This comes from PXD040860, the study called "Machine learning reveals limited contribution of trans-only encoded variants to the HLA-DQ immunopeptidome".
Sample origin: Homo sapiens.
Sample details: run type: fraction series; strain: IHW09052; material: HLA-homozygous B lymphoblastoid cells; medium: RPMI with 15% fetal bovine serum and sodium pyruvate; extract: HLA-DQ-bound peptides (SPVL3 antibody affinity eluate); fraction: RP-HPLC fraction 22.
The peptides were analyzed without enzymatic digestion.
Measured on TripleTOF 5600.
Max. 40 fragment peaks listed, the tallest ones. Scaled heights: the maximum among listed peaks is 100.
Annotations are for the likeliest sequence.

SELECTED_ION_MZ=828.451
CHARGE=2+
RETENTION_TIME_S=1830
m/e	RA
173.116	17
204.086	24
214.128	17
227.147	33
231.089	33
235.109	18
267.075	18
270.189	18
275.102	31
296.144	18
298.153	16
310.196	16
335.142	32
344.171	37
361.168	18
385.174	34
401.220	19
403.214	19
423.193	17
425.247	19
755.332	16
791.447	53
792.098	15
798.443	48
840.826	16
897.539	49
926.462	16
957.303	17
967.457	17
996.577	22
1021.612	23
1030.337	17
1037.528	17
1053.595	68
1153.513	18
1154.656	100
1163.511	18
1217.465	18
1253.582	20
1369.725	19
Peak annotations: 798.44 y7+, 996.58 y9+ +VV, 1053.60 y10+ +G, 1154.66 y11+ +T, 385.17 b4-H2O+
Suggested sequence: SIDSVTGVVNIARPLD
P(correct): 90%
Next best: none close
Modifications: none
Formula: C71H122N20O25
Calculated mass: 1654.8890 Da
Share of listed intensity explained: 26%
Backbone bonds with an ion: 4 of 15
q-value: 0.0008
Source protein: Protocadherin Fat 1 (FAT1, Q14517)
Position in protein: 869-884
Protein's organism: Homo sapiens
Measured neutral mass: 1654.887 Da
Residues whose order the peaks leave open: S1-V5, N10-D16